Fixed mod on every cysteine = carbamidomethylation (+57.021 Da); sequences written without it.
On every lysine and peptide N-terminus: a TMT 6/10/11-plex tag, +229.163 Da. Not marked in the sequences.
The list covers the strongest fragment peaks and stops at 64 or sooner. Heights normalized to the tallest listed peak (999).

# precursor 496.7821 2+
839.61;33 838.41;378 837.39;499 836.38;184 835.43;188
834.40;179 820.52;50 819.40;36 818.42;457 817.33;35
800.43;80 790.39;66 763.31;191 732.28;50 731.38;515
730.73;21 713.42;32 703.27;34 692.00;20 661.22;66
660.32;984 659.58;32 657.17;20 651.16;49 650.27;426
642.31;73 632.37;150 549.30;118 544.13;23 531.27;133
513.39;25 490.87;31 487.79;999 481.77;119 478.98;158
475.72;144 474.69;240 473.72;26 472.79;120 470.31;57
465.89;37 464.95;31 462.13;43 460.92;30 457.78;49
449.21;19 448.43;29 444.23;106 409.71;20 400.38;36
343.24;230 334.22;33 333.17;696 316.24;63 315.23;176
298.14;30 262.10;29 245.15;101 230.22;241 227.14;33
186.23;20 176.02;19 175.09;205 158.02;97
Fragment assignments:
y1 +R	175.09
y2 +S	262.10
y3 +A	333.17
y4 +E	462.13
y5 +S	549.30
y6 +T	650.27
b1 +L	343.24
b2 +T	444.23
b3 +S	531.27
b4 +E	660.32
b5 +A	731.38
b6 +S	818.42
y1-NH3	158.02
y2-NH3	245.15
b3-H2O	513.39
b4-H2O	642.31
b5-H2O	713.42
b6-H2O	800.43
a1	315.23
a6	790.39
a4 or y6-H2O	632.37
parent-H2O²⁺	487.79
y6 M+1	651.16
b4 M+1	661.22
b5 M+1	732.28
b6 M+1	819.40
Sequence: LTSEASR [secure]
Monoisotopic mass: 991.5501 Da | Matched intensity: 63% | Cleavages seen: 6 of 6 | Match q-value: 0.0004 | Protein: Scavenger receptor cysteine-rich type 1 protein M130 (CD163, Q86VB7) | Measured neutral mass: 991.550 Da

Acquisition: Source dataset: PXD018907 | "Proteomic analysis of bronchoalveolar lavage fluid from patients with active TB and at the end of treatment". Species sampled: Homo sapiens. The sample: material: bronchoalveolar lavage fluid supernatant; mixed groups: active TB pretreatment and end of treatment in one TMT set; extract: albumin and IgG depleted, C18 StageTip fractionated peptides; fraction: fraction 2. For digestion, trypsin was used. Spectra from Orbitrap Fusion Lumos, fragmentation method CID. Expect fragment mass errors of up to 0.5 m/z.